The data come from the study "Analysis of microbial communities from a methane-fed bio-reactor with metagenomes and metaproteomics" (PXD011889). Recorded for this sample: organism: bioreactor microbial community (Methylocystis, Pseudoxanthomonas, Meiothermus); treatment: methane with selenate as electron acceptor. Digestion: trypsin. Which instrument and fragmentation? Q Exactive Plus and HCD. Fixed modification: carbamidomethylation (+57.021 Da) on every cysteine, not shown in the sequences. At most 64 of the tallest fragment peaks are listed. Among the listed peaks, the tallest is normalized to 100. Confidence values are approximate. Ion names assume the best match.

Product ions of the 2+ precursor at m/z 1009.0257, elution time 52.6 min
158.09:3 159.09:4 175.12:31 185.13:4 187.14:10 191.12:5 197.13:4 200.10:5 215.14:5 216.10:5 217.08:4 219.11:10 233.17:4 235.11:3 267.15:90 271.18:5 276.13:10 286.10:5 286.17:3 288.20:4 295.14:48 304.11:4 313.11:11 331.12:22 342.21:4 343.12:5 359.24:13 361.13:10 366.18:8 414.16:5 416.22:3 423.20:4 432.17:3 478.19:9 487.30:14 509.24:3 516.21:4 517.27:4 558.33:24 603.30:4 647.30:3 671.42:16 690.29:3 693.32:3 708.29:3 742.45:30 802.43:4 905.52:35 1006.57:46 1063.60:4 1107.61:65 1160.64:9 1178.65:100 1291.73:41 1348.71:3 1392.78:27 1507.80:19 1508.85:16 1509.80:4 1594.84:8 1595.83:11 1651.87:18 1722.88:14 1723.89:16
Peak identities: 175.12 y1 +R; 288.20 y2 +I; 359.24 y3 +A; 487.30 y4 +Q; 558.33 y5 +A; 671.42 y6 +L; 742.45 y7 +A; 905.52 y8 +Y; 1006.57 y9 +T; 1107.61 y10 +T; 1178.65 y11 +A; 1291.73 y12 +L; 1392.78 y13 +T; 1507.80 y14 +D; 1594.84 y15 +S; 1651.87 y16 +G; 295.14 b2 +FF; 366.18 b3 +A; 423.20 b4 +G; 158.09 y1-17; 271.18 y2-17; 342.21 y3-17; 1160.64 y11-18; 708.29 b7-18; 267.15 a2; 185.13 LA internal; 187.14 TL-28 internal; 191.12 FA-28 internal; 197.13 TL-18 internal; 200.10 AQ internal; 215.14 TL internal; 216.10 AGS internal; 217.08 DT internal; 219.11 FA internal; 235.11 YA internal; 276.13 FAG internal; 286.10 SDT-18 internal; 286.17 TLA internal; 304.11 SDT internal; 331.12 AGSD internal; 361.13 GSDT internal
Candidate peptides: {"FFAGSDTLATTYALAQAIR": "confident, 99%"}
PTMs: none
Share of listed intensity explained: 85%
Bonds covered: 17 of 18
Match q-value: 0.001
Protein match: Protein FixA (LMG27198_30980, A0A9W6GW05)
Observed mass: 2016.037 Da
Residues the ladder does not order: none